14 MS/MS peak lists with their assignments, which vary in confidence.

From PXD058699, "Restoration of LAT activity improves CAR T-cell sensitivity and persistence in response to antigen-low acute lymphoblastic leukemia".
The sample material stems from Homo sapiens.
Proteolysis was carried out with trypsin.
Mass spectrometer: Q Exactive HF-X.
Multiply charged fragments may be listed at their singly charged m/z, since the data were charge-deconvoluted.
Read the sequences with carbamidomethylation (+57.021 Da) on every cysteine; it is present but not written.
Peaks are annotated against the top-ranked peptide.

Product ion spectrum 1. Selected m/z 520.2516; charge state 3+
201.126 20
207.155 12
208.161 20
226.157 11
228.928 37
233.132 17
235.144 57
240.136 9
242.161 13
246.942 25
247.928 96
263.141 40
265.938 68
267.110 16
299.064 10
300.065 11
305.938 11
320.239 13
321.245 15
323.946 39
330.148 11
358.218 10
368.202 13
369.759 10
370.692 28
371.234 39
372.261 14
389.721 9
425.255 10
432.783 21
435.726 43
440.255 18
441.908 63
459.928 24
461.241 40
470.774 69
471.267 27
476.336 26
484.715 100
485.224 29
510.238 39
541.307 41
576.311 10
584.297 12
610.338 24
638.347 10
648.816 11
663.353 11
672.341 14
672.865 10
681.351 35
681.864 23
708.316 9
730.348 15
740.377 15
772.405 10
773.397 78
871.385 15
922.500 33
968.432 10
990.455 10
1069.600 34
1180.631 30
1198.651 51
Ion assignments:
a2	235.144
b2	263.141
y3	372.261
y7^2	425.255
y9^2	584.297
y10^2	648.816
y11-H3PO4^2	681.351
y11^2	730.348
y9-H3PO4	1069.600
y10-H3PO4	1198.651
Ranking: {"VYEHT(+79.97)SRFSPKK": "toss-up", "VYEHTSRFS(+79.97)PKK": "toss-up", "VYEHTS(+79.97)RFSPKK": "long shot"}
Same sequence; the site is what is uncertain.
Protein: Transcriptional regulator ATRX (ATRX, P46100)

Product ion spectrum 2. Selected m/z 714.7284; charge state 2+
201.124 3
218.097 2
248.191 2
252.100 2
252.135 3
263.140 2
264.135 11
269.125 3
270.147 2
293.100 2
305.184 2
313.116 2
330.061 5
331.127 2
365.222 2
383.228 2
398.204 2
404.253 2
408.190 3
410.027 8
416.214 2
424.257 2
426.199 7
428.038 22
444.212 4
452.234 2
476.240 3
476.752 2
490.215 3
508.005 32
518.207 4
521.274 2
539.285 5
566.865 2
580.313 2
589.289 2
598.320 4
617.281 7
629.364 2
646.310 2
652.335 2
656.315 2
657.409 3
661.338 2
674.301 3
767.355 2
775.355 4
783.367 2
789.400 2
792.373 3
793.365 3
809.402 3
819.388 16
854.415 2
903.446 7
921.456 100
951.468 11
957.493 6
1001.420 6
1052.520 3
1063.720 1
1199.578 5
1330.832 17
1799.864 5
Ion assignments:
y9-H3PO4^2	518.207
Ranking: {"S(+79.97)QSCSDT(+79.97)AQER": "long shot", "S(+79.97)QSCS(+79.97)DTAQER": "long shot", "S(+79.97)QS(+79.97)CSDTAQER": "long shot"}
Same sequence; the site is what is uncertain.

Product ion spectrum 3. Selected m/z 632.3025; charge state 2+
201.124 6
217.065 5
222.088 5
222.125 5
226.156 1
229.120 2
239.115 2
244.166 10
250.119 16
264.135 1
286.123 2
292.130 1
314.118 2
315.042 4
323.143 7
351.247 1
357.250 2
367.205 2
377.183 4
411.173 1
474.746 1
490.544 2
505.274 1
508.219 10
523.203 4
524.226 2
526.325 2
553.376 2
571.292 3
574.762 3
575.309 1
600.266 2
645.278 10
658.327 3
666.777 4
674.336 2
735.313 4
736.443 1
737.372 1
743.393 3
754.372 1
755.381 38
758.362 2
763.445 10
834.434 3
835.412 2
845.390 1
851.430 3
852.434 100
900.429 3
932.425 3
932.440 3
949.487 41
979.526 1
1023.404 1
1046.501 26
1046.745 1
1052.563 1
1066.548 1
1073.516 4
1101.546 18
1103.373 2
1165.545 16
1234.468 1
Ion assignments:
y2-H2O	226.156
y2	244.166
y3	357.250
y5	553.376
y7-H3PO4	736.443
y9-H3PO4	979.526
y10-H3PO4	1066.548
Ranking: {"VSDQNS(+79.97)PVLPK": "very likely"}
Calculated mass: 1262.5908 Da | Error: -0.3 ppm | Protein: Ubiquitin carboxyl-terminal hydrolase 24 (USP24, Q9UPU5)

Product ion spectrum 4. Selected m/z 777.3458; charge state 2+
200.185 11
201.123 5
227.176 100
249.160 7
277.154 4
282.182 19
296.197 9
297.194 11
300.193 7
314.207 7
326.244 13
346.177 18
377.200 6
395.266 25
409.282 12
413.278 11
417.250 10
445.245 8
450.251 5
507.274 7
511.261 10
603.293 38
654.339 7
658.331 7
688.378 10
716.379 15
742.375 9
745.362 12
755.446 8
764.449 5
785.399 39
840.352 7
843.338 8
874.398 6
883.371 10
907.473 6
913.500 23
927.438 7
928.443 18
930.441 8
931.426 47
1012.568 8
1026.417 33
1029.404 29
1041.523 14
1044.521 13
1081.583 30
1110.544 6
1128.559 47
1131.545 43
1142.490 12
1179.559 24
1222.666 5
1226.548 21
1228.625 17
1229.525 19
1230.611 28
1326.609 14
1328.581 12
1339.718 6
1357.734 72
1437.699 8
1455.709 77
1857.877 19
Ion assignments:
a2	249.160
b2	277.154
b3-H3PO4	346.177
y3	377.200
b4-H3PO4	445.245
y5	603.293
y6	716.379
y7-H3PO4	785.399
y7	883.371
y8-H3PO4	913.500
y9-H3PO4	1012.568
y9	1110.544
y10-H3PO4	1179.559
Ranking: {"YLS(+79.97)VKS(+79.97)LPEAMR": "near certain"}
Calculated mass: 1552.6762 Da | Error: +0.6 ppm | Protein: Microtubule organization protein AKNA (AKNA, Q7Z591)

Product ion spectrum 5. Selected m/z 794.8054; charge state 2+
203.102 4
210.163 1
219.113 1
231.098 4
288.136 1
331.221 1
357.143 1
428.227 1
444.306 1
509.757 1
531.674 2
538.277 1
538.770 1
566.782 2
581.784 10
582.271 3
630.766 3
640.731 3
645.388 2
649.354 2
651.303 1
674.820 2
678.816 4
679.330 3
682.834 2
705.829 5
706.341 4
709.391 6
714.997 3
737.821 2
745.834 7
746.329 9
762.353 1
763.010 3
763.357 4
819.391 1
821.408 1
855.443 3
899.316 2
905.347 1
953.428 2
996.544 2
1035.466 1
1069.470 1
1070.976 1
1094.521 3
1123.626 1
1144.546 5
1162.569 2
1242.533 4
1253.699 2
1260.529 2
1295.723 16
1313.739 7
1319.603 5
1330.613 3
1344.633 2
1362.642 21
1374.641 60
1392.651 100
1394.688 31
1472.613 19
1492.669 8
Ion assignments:
a2	203.102
b2	231.098
y2	331.221
b4-H3PO4	357.143
y3	444.306
y11-H3PO4^2	630.766
y8-H2O	953.428
y11-H3PO4	1260.529
Ranking: {"TES(+79.97)GYGSESS(+79.97)LRR": "long shot", "TES(+79.97)GYGSES(+79.97)SLRR": "long shot", "TESGYGS(+79.97)ESS(+79.97)LRR": "long shot", "TESGYGSES(+79.97)S(+79.97)LRR": "long shot"}
Same sequence; the site is what is uncertain.

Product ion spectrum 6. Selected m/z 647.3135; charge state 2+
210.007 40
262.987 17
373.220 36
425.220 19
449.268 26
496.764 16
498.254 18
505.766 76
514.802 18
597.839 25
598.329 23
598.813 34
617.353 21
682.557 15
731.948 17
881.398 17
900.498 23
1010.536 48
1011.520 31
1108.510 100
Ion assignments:
y3	373.220
y9-H3PO4^2	505.766
parent-H3PO4^2	598.329
y9-H3PO4	1010.536
y9	1108.510
Ranking: {"GKPSEQLT(+79.97)PTR": "toss-up", "GKPS(+79.97)EQLTPTR": "long shot"}
Same sequence; the site is what is uncertain.

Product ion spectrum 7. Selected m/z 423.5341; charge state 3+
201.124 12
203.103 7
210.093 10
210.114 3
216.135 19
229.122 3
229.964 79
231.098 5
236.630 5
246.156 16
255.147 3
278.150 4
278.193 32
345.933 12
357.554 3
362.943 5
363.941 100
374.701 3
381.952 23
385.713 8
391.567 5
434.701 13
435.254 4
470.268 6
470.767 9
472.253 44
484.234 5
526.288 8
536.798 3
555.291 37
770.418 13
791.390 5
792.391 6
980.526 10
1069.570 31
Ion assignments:
y4^2	236.630
y2	246.156
y5-H3PO4^2	278.150
y7-H3PO4^2	385.713
y7^2	434.701
y4	472.253
y8^2	484.234
y5-H3PO4	555.291
y7-H3PO4	770.418
Ranking: {"ATEVSKT(+79.97)PEAR": "near certain"}
Calculated mass: 1267.5809 Da | Error: -0.4 ppm | Protein: Melanoma-associated antigen D2 (MAGED2, Q9UNF1)

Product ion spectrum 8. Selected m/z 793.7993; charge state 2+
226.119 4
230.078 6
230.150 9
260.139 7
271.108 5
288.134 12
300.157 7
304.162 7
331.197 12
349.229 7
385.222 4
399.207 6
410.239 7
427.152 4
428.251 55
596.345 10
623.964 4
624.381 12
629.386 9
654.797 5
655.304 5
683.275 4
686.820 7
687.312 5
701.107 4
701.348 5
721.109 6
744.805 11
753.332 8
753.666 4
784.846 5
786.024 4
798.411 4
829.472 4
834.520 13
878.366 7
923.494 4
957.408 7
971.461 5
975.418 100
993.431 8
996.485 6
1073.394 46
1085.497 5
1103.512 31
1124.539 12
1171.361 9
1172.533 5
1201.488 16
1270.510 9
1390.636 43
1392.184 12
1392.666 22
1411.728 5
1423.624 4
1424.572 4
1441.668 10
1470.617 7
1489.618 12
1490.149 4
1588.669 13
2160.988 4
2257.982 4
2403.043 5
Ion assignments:
a2	260.139
b2	288.134
y2	304.162
b3-NH3	399.207
parent-H3PO4^2	744.805
y9-H3PO4	1073.394
y9	1171.361
y10-H3PO4	1201.488
Ranking: {"WTKPSSFS(+79.97)DS(+79.97)ER": "long shot", "WTKPS(+79.97)SFSDS(+79.97)ER": "long shot", "WTKPS(+79.97)SFS(+79.97)DSER": "long shot", "WTKPSS(+79.97)FSDS(+79.97)ER": "long shot"}
Same sequence; the site is what is uncertain.

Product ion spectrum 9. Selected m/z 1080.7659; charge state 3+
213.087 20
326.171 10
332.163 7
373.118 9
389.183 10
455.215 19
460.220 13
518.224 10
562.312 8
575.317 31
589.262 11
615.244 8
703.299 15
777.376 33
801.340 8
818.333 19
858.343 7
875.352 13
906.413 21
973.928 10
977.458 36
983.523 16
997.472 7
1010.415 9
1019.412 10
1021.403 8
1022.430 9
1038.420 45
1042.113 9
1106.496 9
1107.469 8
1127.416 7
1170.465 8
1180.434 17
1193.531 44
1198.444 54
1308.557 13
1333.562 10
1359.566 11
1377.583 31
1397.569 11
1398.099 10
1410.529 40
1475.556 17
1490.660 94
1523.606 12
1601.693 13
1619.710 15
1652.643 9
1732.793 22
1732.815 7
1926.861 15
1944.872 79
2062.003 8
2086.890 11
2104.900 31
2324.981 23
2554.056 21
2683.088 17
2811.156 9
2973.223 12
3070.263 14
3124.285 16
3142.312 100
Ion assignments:
int(PD)	213.087
int(PDL)	326.171
b3	332.163
int(CPD)	373.118
int(PYQ)	389.183
int(PDLE)	455.215
b4	460.220
int(PYQE)	518.224
y5	575.317
b5	589.262
b6	703.299
y7	777.376
b7	818.333
b8	875.352
y8	906.413
y9	977.458
b9-NH3	1021.403
b9	1038.420
y10	1106.496
b10-H2O	1180.434
y11	1193.531
b10	1198.444
y12	1308.557
y13-H3PO4	1377.583
b12	1410.529
y13	1475.556
y14-H3PO4	1490.660
b13	1523.606
y15-H3PO4	1619.710
b14	1652.643
y16-H3PO4	1732.793
y18-H3PO4	1944.872
y19-H3PO4	2104.900
y21-H3PO4	2324.981
y23-H3PO4	2554.056
y24-H3PO4	2683.088
y25-H3PO4	2811.156
Ranking: {"APYQENDGYCPDLELS(+79.97)DSEAESDGNKEK": "likely", "PAYQENDGYCPDLELS(+79.97)DSEAESDGNKEK": "long shot"}
The peaks leave doubt about the order of one residue pair.

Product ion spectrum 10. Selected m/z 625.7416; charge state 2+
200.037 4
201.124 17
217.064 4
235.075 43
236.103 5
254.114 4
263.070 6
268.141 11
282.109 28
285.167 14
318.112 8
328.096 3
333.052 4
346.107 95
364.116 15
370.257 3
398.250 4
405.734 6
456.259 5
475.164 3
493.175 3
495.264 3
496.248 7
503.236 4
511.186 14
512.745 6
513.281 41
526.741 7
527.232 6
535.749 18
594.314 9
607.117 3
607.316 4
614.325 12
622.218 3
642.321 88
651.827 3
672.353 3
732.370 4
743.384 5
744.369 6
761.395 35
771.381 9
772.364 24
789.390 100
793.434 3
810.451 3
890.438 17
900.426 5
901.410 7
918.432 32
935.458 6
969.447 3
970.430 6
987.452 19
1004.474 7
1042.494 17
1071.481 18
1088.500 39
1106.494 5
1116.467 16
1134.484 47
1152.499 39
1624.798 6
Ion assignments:
y2-H3PO4	235.075
b2-NH3	268.141
b2	285.167
y2	333.052
y3-H3PO4	364.116
a3	370.257
b3	398.250
b4-H2O	495.264
b4-NH3	496.248
y4-H3PO4	511.186
b4	513.281
a5	614.325
b5	642.321
a6	761.395
b6-H2O	771.381
b6-NH3	772.364
b6	789.390
a7	890.438
b7-H2O	900.426
b7-NH3	901.410
b7	918.432
b8-H3PO4	987.452
Ranking: {"QRIDEFES(+79.97)M(+15.99)": "near certain"}
Calculated mass: 1249.4686 Da | Error: +0.0 ppm

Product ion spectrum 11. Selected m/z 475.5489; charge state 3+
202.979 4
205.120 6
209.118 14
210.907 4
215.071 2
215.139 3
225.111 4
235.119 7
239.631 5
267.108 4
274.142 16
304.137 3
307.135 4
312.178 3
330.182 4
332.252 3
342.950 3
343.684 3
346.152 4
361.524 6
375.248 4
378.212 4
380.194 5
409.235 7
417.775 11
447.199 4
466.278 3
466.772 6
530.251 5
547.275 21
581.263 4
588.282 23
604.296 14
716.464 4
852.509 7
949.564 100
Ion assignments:
y3^2	205.120
y4-H3PO4^2	239.631
y2	312.178
b3-H2O	346.152
y3	409.235
b5-H2O	588.282
Ranking: {"EPHELVGSS(+79.97)PHR": "very likely"}
Calculated mass: 1423.6245 Da | Error: +0.2 ppm | Protein: GON-4-like protein (GON4L, Q3T8J9)

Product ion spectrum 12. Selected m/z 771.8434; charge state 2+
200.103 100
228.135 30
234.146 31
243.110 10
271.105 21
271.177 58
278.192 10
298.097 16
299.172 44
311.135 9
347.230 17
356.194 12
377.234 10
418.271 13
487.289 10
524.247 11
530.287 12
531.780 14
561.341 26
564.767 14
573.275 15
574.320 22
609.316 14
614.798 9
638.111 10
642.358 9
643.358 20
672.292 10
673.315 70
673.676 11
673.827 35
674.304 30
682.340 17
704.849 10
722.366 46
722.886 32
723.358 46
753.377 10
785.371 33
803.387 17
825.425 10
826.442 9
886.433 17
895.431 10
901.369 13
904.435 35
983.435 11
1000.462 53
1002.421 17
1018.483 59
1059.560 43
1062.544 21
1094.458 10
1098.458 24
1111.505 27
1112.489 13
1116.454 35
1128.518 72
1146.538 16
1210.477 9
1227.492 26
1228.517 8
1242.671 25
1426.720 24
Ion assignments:
b3	200.103
int(GAV)	228.135
y2	234.146
a4	271.177
b4	299.172
y3	347.230
int(GAVQ)	356.194
y4	418.271
y5-H3PO4	487.289
b6-NH3	524.247
y6-H3PO4	574.320
y6	672.292
y8-H3PO4	803.387
y8	901.369
y9-H3PO4	904.435
y9	1002.421
y10-H3PO4	1018.483
y10-H2O	1098.458
y10	1116.454
y11-H3PO4	1146.538
y11-NH3	1227.492
Ranking: {"AGAVQNTNDSS(+79.97)ALSK": "likely", "AGAVQNTNDS(+79.97)SALSK": "long shot"}
Same sequence; the site is what is uncertain.
Protein: tRNA wybutosine-synthesizing protein 4 (LCMT2, O60294)

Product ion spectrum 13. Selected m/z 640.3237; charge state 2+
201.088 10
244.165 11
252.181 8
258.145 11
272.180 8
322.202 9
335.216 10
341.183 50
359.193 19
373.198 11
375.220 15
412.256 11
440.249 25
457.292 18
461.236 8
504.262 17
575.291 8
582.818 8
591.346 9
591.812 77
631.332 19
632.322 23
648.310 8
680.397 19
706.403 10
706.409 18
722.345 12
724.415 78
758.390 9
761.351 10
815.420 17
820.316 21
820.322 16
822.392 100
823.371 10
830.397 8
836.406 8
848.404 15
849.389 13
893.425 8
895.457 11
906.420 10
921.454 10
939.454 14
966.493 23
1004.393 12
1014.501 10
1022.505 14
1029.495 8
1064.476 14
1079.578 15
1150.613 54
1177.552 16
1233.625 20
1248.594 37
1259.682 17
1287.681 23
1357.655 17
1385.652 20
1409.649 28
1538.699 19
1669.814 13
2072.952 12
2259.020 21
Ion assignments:
b3	258.145
b4-H2O	341.183
b4	359.193
b5-H2O	440.249
y4	457.292
y8^2	461.236
parent-H3PO4^2	591.346
y7-H3PO4	724.415
y7	822.392
b8	823.371
y8	921.454
y9	1022.505
Ranking: {"SGLTVPTS(+79.97)PKGR": "likely", "SGLTVPT(+79.97)SPKGR": "long shot"}
Same sequence; the site is what is uncertain.
Protein: Programmed cell death protein 4 (PDCD4, Q53EL6)

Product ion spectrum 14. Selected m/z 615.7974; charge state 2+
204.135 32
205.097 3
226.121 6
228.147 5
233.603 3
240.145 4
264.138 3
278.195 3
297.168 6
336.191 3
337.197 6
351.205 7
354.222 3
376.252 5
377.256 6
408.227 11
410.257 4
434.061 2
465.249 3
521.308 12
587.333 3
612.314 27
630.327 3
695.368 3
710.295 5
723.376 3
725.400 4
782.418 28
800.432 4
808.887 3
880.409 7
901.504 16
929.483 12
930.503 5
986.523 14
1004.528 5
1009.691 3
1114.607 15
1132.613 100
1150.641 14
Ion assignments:
y2	204.135
int(GF)	205.097
b2	228.147
b3-H3PO4	297.168
y3	351.205
y4	408.227
b4-H3PO4	410.257
b9-H3PO4^2	465.249
y5	521.308
b6-H3PO4	612.314
b6	710.295
y7	723.376
b7-H3PO4	725.400
b8-H3PO4	782.418
b8	880.409
b9-H3PO4	929.483
b10-H3PO4	986.523
Ranking: {"RAS(+79.97)LSDIGFGK": "near certain"}
Calculated mass: 1229.5806 Da | Error: -0.2 ppm | Protein: Cyclin-dependent kinase 18 (CDK18, Q07002)